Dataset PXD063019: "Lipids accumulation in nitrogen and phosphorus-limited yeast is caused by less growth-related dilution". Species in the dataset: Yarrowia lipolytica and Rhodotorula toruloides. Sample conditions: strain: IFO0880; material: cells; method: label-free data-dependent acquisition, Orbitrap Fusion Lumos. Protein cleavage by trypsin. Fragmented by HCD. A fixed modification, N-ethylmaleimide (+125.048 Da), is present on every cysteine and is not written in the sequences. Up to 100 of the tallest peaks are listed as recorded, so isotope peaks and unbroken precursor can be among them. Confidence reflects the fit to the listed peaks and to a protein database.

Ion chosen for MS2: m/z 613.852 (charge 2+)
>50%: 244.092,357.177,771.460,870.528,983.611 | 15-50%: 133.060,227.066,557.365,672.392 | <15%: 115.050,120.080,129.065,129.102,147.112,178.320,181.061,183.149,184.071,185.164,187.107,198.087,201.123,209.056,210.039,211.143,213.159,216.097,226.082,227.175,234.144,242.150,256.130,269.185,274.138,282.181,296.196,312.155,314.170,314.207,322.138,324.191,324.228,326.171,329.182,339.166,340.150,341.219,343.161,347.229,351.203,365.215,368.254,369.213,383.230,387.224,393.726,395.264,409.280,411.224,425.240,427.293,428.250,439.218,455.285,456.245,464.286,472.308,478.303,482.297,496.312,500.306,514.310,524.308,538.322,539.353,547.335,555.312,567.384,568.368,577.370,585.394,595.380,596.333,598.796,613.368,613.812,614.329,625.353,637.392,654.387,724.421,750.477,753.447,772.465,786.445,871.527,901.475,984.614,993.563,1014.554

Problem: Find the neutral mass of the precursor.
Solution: 1225.689 Da, i.e. (m/z − 1.00728) × 2.

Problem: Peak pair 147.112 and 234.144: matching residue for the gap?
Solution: The distance between the peaks is 87.032, which fits the residue mass of serine (S), 87.032.

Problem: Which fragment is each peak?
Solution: y1 = 147.11, y2 = 234.14, y3 = 347.23, y5 = 557.37, y6 = 672.39, y7 = 771.46, y8 = 870.53, y9 = 983.61, b2 = 244.09, b3 = 357.18, b4 = 456.25, b5 = 555.31, b9 = 993.56, y1-H2O = 129.10, y5-H2O = 539.35, y6-H2O = 654.39, y7-H2O = 753.45, y10-H2O 2+ = 547.34, b2-H2O = 226.08, b2-NH3 = 227.07, b3-H2O = 339.17, b3-NH3 = 340.15, b4-NH3 = 439.22, a2 = 216.10, a3 = 329.18, a4 = 428.25, int PL-CO = 183.15, int LV-CO = 185.16, int LS = 201.12, int PL = 211.14, int LV = 213.16, int LL = 227.18, int QL = 242.15, int LLS-H2O = 296.20, int VDP = 312.16, int VVD = 314.17, int LLS = 314.21, int PLL = 324.23, int DPL = 326.17, int QLV = 341.22, int VVDP = 411.22, int VDPL = 425.24, y7 isotope = 772.47, y8 isotope = 871.53, y9 isotope = 984.61

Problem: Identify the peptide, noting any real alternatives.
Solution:
1. DQLVVDPLLSK (prob. 0.99)

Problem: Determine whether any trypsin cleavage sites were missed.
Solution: Zero missed sites.